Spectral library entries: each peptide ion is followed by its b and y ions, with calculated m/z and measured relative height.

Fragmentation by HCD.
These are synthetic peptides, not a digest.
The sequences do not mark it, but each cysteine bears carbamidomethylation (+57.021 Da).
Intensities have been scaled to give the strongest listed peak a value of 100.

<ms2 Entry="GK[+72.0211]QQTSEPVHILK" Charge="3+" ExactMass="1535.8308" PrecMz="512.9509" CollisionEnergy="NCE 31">
<mz_values>706.461 258.145 147.113 353.734 386.203 510.340 615.310 260.197 835.504 187.144 922.536 639.328 1023.583 514.256 514.262 640.354 373.281 702.342 308.158 609.408 831.384 464.722 255.674 257.635 193.605 582.786 416.196 461.771 1027.505</mz_values>
<intensity_values>100 76 52 35 23 23 22 21 17 13 12 10 8 8 8 8 7 6 6 4 3 2 2 2 2 2 1 1 1</intensity_values>
<ion>"y6" "b2" "y1" "y6++" "b3" "y4" "b5" "y2" "y7" "y3++" "y8" "b11++" "y9" "b9++" "b4" "y11++" "y3" "b6" "b5++" "y5" "b7" "b8++" "y4++" "b4++" "b3++" "b10++" "b7++" "y8++" "b9"</ion>
</ms2>

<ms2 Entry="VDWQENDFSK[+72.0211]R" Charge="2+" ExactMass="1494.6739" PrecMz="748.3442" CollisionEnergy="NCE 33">
<mz_values>967.448 838.405 1095.506 609.336 175.119 462.267 724.362 1281.586 1396.613 375.235 215.103 401.182 658.283 641.297 548.257 529.241</mz_values>
<intensity_values>100 54 41 37 23 20 18 14 10 9 8 7 2 2 2 1</intensity_values>
<ion>"y7" "y6" "y8" "y4" "y1" "y3" "y5" "y9" "y10" "y2" "b2" "b3" "b5" "y9++" "y8++" "b4"</ion>
</ms2>

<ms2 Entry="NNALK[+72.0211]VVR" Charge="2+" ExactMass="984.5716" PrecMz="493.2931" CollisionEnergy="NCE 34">
<mz_values>573.372 757.493 686.456 175.119 373.256 229.093 300.130 274.187 871.536 343.732 287.190</mz_values>
<intensity_values>100 86 84 51 49 49 29 19 5 4 4</intensity_values>
<ion>"y4" "y6" "y5" "y1" "y3" "b2" "b3" "y2" "y7" "y5++" "y4++"</ion>
</ms2>

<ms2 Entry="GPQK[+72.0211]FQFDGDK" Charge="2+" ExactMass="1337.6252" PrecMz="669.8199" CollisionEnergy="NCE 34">
<mz_values>856.384 1056.500 581.257 319.161 155.081 709.315 434.188 147.113 283.140 483.256 641.309 1184.558 262.140 630.325 758.383 905.452 355.161</mz_values>
<intensity_values>100 67 55 51 31 31 30 25 25 23 21 20 10 6 3 2 1</intensity_values>
<ion>"y7" "y8" "y5" "y3" "b2" "y6" "y4" "y1" "b3" "b4" "y10++" "y9" "y2" "b5" "b6" "b7" "y6++"</ion>
</ms2>

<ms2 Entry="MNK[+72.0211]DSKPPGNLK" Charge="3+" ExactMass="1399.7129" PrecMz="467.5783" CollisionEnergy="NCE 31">
<mz_values>625.367 147.113 313.187 635.344 528.314 446.207 578.322 216.134 561.234 246.091 955.521 478.264 420.751 437.210 374.240 260.197 840.494 648.266 388.684 776.361 377.235 753.462 187.624</mz_values>
<intensity_values>100 85 66 46 37 25 25 19 14 12 12 11 10 5 5 4 2 2 2 2 1 1 1</intensity_values>
<ion>"y6" "y1" "y6++" "y11++" "y5" "b3" "y10++" "y4++" "b4" "b2" "y9" "y9++" "y8++" "b7++" "y3" "y2" "y8" "b5" "b6++" "b6" "y7++" "y7" "y3++"</ion>
</ms2>

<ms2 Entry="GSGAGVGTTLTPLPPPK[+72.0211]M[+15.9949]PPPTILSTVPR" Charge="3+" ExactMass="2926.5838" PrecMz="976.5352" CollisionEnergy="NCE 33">
<mz_values>1177.694 908.505 540.824 589.351 175.119 859.979 1080.641 983.588 1112.595 272.172 1324.729 801.410 1621.898 559.320 672.404 429.209 1718.951 902.458 1403.753 280.164 186.124</mz_values>
<intensity_values>100 47 27 24 22 18 17 13 9 8 6 5 5 5 4 4 4 4 3 3 3</intensity_values>
<ion>"y11" "y16++" "y10++" "y11++" "y1" "y15++" "y10" "y9" "b13" "y2" "y12" "b10" "y14" "y5" "y6" "b6" "y15" "b11" "b16" "y5++" "y3++"</ion>
</ms2>

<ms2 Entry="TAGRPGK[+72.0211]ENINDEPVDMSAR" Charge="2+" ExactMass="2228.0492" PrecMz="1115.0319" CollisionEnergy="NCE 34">
<mz_values>464.229 904.419 1325.644 775.377 175.119 386.215 1765.835 776.374 1454.687 1843.849 922.428 1133.489 1360.616 173.092 579.255 1246.573 1096.575</mz_values>
<intensity_values>100 69 59 44 43 27 25 23 21 16 10 9 8 8 6 6 5</intensity_values>
<ion>"y4" "y8" "b12" "y7" "y1" "b4" "b16" "b14++" "b13" "y16" "y16++" "y10" "y12" "b2" "y5" "y11" "b10"</ion>
</ms2>

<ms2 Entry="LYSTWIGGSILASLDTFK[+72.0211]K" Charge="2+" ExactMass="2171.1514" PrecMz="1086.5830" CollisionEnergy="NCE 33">
<mz_values>1408.768 910.488 347.229 277.155 1521.852 1094.609 981.525 595.345 710.372 1351.747 494.297 823.456 147.113 364.187 1207.693 1707.932 1294.725</mz_values>
<intensity_values>100 55 50 46 45 44 43 38 35 23 21 19 16 13 10 9 8</intensity_values>
<ion>"y13" "y7" "y2" "b2" "y14" "y9" "y8" "y4" "y5" "y12" "y3" "y6" "y1" "b3" "y10" "y15" "y11"</ion>
</ms2>

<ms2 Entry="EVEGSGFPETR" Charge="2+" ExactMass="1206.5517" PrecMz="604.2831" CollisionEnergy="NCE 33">
<mz_values>502.262 979.448 850.405 706.352 175.119 229.118 793.384 276.167 649.330 405.209 502.214 358.161</mz_values>
<intensity_values>100 97 78 52 32 30 28 26 13 5 5 4</intensity_values>
<ion>"y4" "y9" "y8" "y6" "y1" "b2" "y7" "y2" "y5" "y3" "b5" "b3"</ion>
</ms2>

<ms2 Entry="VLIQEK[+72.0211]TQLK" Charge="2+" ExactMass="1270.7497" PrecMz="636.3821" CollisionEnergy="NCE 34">
<mz_values>213.160 946.520 1059.604 818.462 689.419 489.303 147.113 260.197 388.255 1172.688 530.306 473.764 326.244 454.302 583.345</mz_values>
<intensity_values>100 91 88 81 38 33 30 11 11 10 9 7 7 2 2</intensity_values>
<ion>"b2" "y7" "y8" "y6" "y5" "y4" "y1" "y2" "y3" "y9" "y8++" "y7++" "b3" "b4" "b5"</ion>
</ms2>

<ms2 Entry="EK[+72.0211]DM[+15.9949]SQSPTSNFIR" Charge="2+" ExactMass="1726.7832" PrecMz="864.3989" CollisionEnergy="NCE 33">
<mz_values>834.447 921.479 175.119 1136.569 1049.537 636.346 435.271 1398.632 288.203 330.166 737.394 549.314</mz_values>
<intensity_values>100 82 61 31 27 16 15 13 13 11 11 11</intensity_values>
<ion>"y7" "y8" "y1" "y10" "y9" "y5" "y3" "y12" "y2" "b2" "y6" "y4"</ion>
</ms2>

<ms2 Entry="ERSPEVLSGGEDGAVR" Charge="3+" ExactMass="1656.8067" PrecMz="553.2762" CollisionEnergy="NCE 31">
<mz_values>698.347 175.119 847.390 760.358 599.278 517.273 406.219 703.337 402.246 811.431 646.315 274.187 424.199 373.183 300.143 349.677 960.474 742.355 571.278 286.151 380.683 1012.506 955.484 352.172 898.463 470.236 323.661</mz_values>
<intensity_values>100 84 79 70 66 44 42 41 37 23 11 9 9 9 9 8 7 5 5 4 4 3 3 2 2 2 1</intensity_values>
<ion>"b6" "y1" "y9" "y8" "b5" "y5" "b7++" "y7" "y4" "b7" "y6" "y2" "y9++" "b3" "b5++" "b6++" "y10" "b15++" "b11++" "b2" "y8++" "b10" "b9" "y7++" "b8" "b4" "y6++"</ion>
</ms2>

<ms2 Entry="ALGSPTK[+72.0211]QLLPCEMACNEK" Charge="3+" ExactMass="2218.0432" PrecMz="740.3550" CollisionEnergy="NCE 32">
<mz_values>242.150 185.128 855.457 147.113 968.541 329.182 527.282 276.155 1081.625 727.398 669.858 275.618 541.316</mz_values>
<intensity_values>100 7 5 4 4 3 2 2 1 1 1 1 1</intensity_values>
<ion>"b3" "b2" "b8" "y1" "b9" "b4" "b6" "y2" "b10" "b7" "b12++" "y4++" "b10++"</ion>
</ms2>

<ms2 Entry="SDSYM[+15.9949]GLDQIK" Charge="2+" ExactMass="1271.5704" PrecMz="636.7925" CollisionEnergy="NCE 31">
<mz_values>673.388 820.423 203.066 147.113 290.098 503.282 616.366 1070.519 492.247 983.487 410.715 388.255 453.162 260.197 770.303 885.329 600.197 1013.388 535.763 337.198</mz_values>
<intensity_values>100 61 60 46 38 31 22 17 16 15 14 14 8 8 6 4 2 1 1 1</intensity_values>
<ion>"y6" "y7" "b2" "y1" "b3" "y4" "y5" "y9" "y8++" "y8" "y7++" "y3" "b4" "y2" "b7" "b8" "b5" "b9" "y9++" "y6++"</ion>
</ms2>